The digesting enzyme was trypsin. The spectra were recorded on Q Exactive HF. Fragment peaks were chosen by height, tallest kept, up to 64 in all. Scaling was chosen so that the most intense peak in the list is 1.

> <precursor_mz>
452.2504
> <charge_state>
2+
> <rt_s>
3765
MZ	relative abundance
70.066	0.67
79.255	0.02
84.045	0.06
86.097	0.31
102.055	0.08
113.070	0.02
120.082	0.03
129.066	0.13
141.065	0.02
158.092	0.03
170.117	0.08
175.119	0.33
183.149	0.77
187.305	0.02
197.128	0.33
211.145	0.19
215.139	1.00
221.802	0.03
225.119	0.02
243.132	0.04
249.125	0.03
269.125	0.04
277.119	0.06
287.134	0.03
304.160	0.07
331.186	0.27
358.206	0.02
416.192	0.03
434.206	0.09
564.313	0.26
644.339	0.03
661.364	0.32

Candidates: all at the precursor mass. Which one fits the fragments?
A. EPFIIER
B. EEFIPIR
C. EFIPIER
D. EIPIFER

EIPIFER (D).

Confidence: probable
Annotation: y(1)+ +R = 175.119; y(2)+ +E = 304.160; y(4)+ +IF = 564.313; y(5)+ +P = 661.364; y(5)++ = 331.186; b(2)+ +EI = 243.132; y(1)-NH3+ = 158.092; y(2)-NH3+ = 287.134; y(3)-NH3+ = 434.206; y(5)-NH3+ = 644.339; a(1)+ = 102.055; a(2)+ = 215.139; int IP-CO = 183.149; int IP = 211.145; int FE = 277.119; imm. P = 70.066; imm. E-H2O = 84.045; imm. L/I = 86.097; imm. F = 120.082